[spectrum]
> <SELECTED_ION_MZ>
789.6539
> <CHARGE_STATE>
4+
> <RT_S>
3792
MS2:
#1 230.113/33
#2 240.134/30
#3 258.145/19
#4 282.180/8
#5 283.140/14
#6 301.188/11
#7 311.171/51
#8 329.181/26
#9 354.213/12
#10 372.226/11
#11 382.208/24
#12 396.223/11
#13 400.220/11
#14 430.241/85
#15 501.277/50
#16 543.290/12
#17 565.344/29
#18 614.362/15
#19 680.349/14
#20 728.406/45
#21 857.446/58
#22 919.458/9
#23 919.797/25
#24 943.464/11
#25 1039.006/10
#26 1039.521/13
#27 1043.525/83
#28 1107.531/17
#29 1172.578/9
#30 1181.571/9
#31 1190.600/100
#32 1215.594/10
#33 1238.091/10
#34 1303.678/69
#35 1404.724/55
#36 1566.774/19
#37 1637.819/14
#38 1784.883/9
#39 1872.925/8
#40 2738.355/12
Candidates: {"AASVAPALNFHGGGHLNHTLFWENLAPASR": 0.99}
Modifications: none; Chemical formula: C143H211N43O39; Precursor mass error: +0.5 ppm; Explained intensity: 85%; Bond coverage: 13 of 29; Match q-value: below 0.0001; From protein: Superoxide dismutase (SMACR_05700, A0A8S8ZSY2); Protein positions: 89-118; Protein's organism: Sordaria macrospora; Observed mass: 3154.586 Da; Order taken from the database: A1-S3, P6-L8, N9-H18, P27-R30
What each peak is:
ion	m/z
b3	230.11
internal-APA	240.13
internal-ASV	258.15
internal-PAL	282.18
a4	301.19
b4-18	311.17
b4	329.18
a5	372.23
b5-18	382.21
internal-PALN	396.22
b5	400.22
y4	430.24
y5	501.28
internal-PALNF	543.29
y6	614.36
internal-PALNFH	680.35
y7	728.41
y8	857.45
y25^3	919.46
y25^3 isotope	919.80
y9	1043.53
y10-18	1172.58
y10	1190.60
y22^2	1238.09
y11	1303.68
y12	1404.72
y14-18	1637.82
y25-18	2738.36

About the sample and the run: In terms of species, the sample is from Sordaria macrospora. Recorded for this sample: strain: R19027 (wild type); genotype: wild type; genome: PRJNA391581; material: mycelium; time: 7 days; medium: BMM liquid medium; method: trypsin digestion, pH 8. Proteins were subjected to digestion with trypsin.